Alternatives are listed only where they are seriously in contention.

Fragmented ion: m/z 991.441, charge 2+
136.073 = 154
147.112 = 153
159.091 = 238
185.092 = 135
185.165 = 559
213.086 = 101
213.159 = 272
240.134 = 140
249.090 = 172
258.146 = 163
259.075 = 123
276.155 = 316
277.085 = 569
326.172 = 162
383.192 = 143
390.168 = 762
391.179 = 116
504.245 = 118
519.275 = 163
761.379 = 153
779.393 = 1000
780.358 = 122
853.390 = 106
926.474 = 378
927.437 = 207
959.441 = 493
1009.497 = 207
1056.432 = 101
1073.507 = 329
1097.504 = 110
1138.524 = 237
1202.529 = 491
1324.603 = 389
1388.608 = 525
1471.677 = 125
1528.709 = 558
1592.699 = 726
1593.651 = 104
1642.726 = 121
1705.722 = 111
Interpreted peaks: 147.112 is y1 +K | 276.155 is y2 +E | 391.179 is y3 +D | 519.275 is y4 +K | 779.393 is y6 +PY | 926.474 is y7 +F | 1073.507 is y8 +M(ox) | 1202.529 is y9 +E | 1388.608 is y10 +W | 1592.699 is y12 +GF | 853.390 is y13++ +I | 277.085 is b2 +M(ox)E | 390.168 is b3 +I | 1056.432 is b8 | 258.146 is y2-H2O | 761.379 is y6-H2O | 1009.497 is y8-CH4SO | 1471.677 is y11-CH4SO | 1528.709 is y12-CH4SO | 213.086 is b2-CH4SO | 259.075 is b2-H2O | 326.172 is b3-CH4SO | 383.192 is b4-CH4SO | 1642.726 is b13-CH4SO | 249.090 is a2 | 959.441 is parent-CH4SO++ | 504.245 is PYKD internal | 136.073 is Imm-Y | 159.091 is Imm-W
Top hit: M(ox)EIGFWEM(ox)FPYKDEK
Probability: 99%
Formula: C92H128N18O27S2
Share of listed intensity explained: 79%
Bond coverage: 11 of 14
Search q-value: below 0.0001
Protein: Uncharacterized protein (SMACR_02123, A0A8S8ZW68)
Protein's organism: Sordaria macrospora
Neutral mass: 1980.867 Da
Order taken from the database: M1-E2, G4-F5, P10-Y11

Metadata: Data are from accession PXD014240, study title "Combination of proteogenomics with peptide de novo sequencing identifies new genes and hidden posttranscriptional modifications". The biological material was derived from Sordaria macrospora. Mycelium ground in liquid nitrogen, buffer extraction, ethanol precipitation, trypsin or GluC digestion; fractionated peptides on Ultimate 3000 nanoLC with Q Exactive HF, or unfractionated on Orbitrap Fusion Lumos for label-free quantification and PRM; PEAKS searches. Sample conditions: strain: R19027 (wild type); genotype: wild type; genome: PRJNA391581; material: mycelium; time: 7 days; medium: BMM liquid medium; method: trypsin digestion, pH 8. Digestion: trypsin.